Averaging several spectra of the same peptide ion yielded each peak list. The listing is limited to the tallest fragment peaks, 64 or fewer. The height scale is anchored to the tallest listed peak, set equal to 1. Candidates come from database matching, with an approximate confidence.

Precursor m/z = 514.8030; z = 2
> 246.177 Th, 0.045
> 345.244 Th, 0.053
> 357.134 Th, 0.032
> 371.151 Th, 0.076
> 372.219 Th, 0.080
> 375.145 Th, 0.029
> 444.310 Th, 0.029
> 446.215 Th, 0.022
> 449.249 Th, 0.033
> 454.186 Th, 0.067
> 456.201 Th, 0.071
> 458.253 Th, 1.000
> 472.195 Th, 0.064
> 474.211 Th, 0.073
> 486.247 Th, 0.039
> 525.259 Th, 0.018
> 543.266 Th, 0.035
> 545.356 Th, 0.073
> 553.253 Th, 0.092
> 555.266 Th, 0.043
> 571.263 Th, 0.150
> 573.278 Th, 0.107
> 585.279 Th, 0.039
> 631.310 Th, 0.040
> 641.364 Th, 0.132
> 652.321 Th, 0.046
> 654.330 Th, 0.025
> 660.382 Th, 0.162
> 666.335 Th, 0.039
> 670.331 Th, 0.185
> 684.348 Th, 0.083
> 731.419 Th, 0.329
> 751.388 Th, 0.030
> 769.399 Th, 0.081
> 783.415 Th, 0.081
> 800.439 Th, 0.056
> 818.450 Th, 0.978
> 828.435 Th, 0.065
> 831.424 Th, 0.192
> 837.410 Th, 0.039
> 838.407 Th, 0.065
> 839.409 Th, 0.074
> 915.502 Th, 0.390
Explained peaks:
246.18: y2+
345.24: y3+
371.15: internal-PSAD
375.15: internal-SADT
444.31: y4+
449.25: y9-H2O++
458.25: y9++
472.20: internal-PSADT
545.36: y5+
571.26: internal-PSADTV
585.28: b6+
660.38: y6+
666.34: b7-H2O+
684.35: b7+
731.42: y7+
783.42: b8+
800.44: y8-H2O+
818.45: y8+
915.50: y9+
Top candidate: LPSADTVVVK 99%
Calculated monoisotopic mass: 1027.5914 Da
Share of listed intensity explained: 69%
Residues the ladder does not order: V9-K10

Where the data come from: The biological source of the sample is Zea mays. Acquired with CID fragmentation.